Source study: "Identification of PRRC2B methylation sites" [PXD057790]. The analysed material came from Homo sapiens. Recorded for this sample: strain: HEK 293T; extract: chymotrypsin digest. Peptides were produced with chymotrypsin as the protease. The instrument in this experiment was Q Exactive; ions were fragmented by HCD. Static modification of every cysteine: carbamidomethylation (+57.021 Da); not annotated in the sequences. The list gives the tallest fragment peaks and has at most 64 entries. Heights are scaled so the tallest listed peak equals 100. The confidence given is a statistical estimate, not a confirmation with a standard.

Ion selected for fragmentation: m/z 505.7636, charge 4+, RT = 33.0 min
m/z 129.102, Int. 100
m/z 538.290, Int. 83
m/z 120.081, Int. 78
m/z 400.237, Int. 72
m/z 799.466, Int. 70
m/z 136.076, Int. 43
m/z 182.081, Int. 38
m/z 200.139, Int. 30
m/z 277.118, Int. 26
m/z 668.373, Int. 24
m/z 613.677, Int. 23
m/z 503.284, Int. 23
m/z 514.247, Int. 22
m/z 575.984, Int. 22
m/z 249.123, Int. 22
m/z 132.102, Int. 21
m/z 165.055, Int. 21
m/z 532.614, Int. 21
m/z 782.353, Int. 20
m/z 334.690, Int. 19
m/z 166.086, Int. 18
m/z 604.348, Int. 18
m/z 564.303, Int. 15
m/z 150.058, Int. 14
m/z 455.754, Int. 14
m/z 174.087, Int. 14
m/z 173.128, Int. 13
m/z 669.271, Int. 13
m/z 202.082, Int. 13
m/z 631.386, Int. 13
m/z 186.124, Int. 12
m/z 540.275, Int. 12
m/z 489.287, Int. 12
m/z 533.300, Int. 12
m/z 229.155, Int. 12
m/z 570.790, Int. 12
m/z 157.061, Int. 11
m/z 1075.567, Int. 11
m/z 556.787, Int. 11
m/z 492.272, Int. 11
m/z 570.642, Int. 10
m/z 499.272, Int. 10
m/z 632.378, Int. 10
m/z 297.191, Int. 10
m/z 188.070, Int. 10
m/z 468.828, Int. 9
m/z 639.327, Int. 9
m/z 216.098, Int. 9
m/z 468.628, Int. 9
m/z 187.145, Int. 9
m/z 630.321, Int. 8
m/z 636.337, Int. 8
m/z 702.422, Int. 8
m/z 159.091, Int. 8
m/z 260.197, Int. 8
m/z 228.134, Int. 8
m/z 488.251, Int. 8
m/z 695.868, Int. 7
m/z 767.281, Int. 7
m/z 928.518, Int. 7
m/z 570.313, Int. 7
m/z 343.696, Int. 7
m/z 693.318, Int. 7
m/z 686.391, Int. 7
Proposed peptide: NSQTAKDSIFEPAKGGEKL
Confidence: 0.99
Mods: none
Theoretical neutral mass: 2019.0273 Da
Precursor mass error: -1.0 ppm
Intensity explained: 39%
From protein: Double-stranded RNA-specific adenosine deaminase (ADAR, P55265)
Species: Homo sapiens
Stretches of unproven order: N1-S2, T4-K6, D7-I9, G15-E17
Annotated peaks: {"538.290": "y10²⁺", "120.081": "imm F", "400.237": "y8²⁺", "799.466": "y8", "503.284": "y5", "132.102": "y1", "564.303": "y16³⁺", "455.754": "y9-H2O²⁺", "174.087": "a2", "202.082": "b2", "631.386": "y6", "540.275": "int PAKGGE", "1075.567": "y10", "297.191": "int PAK", "630.321": "b6", "702.422": "y7", "260.197": "y2", "695.868": "y13²⁺", "928.518": "y9"}